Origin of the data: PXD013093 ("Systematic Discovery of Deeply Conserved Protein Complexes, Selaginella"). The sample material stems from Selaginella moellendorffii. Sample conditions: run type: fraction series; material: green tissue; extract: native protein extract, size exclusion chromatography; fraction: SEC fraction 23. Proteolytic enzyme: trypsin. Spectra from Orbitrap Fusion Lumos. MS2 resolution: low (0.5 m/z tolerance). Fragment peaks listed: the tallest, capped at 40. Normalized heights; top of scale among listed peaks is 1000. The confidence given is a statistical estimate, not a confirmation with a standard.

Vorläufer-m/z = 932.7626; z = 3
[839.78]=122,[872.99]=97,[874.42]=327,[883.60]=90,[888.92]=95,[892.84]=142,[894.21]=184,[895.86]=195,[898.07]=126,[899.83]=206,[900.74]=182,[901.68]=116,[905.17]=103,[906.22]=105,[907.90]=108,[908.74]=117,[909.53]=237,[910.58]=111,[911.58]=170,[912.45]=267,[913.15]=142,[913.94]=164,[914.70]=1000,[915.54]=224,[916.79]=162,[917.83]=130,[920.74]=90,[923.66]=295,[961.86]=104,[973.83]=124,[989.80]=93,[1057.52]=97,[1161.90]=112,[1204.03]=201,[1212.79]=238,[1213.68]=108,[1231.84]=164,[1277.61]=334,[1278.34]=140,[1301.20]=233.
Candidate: VPPNKAEGAGGEAEEEEEVDETGVEPK
Chance of being right: 60%
Precursor neutral mass: 2795.266 Da
Peaks accounted for: {"y8": 874.42, "y9": 973.83, "b24++": 1212.79, "y11": 1231.84}